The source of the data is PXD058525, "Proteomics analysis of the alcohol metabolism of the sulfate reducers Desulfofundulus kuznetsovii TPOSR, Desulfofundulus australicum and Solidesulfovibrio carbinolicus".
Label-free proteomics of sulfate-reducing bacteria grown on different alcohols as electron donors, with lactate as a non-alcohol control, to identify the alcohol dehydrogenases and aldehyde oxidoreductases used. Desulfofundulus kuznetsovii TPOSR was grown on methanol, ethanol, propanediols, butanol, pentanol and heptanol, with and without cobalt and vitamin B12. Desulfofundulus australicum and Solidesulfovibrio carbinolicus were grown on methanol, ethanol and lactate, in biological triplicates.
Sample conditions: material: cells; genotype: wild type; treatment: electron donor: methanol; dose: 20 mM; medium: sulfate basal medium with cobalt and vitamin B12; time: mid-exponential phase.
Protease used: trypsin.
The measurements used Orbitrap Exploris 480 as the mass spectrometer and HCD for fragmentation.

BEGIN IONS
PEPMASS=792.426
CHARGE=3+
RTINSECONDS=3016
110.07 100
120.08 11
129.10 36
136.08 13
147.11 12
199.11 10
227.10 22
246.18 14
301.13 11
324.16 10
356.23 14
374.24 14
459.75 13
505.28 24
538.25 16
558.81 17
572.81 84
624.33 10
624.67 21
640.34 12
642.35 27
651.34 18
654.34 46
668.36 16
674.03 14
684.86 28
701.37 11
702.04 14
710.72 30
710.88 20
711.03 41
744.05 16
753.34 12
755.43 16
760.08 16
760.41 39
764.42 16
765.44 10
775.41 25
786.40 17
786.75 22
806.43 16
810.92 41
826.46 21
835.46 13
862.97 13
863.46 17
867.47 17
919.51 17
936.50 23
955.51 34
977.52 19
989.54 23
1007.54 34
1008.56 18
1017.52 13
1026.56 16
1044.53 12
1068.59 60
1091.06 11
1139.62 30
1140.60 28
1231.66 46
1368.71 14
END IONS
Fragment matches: 147.11 y1 +K, 246.18 y2 +V, 374.24 y3 +Q, 505.28 y4 +M, 642.35 y5 +H, 755.43 y6 +L, 826.46 y7 +A, 955.51 y8 +E, 1068.59 y9 +L, 1231.66 y10 +Y, 1368.71 y11 +H, 684.86 y11++, 806.43 y14++ +ATA, 862.97 y15++ +I, 919.51 y16++ +L, 1026.56 y18++ +VD, 1091.06 y19++ +E, 1139.62 y20++ +P, 760.08 y20+++, 324.16 b3 +PPE, 538.25 b5 +VD, 651.34 b6 +L, 764.42 b7 +I, 835.46 b8 +A, 936.50 b9 +T, 1007.54 b10 +A, 572.81 b11++ +H, 654.34 b12++ +Y, 710.88 b13++ +L, 775.41 b14++ +E, 810.92 b15++ +A, 867.47 b16++ +L, 129.10 y1-H2O, 356.23 y3-H2O, 989.54 b10-H2O, 786.75 prec-NH3+++, 199.11 internal PE-CO, 227.10 internal PE, 301.13 internal HY, 110.07 immonium H, 136.08 immonium Y, 760.41 y20+++ M+1
Best match: PPEVDLIATAHYLEALHMQVK
Estimated confidence: 99%
Formula: C108H171N27O31S | Backbone bonds with an ion: 19 of 20 | From protein: Periplasmic [NiFe] hydrogenase large subunit (C3Y92_13770, A0A4V0YR16) | Neutral mass: 2374.256 Da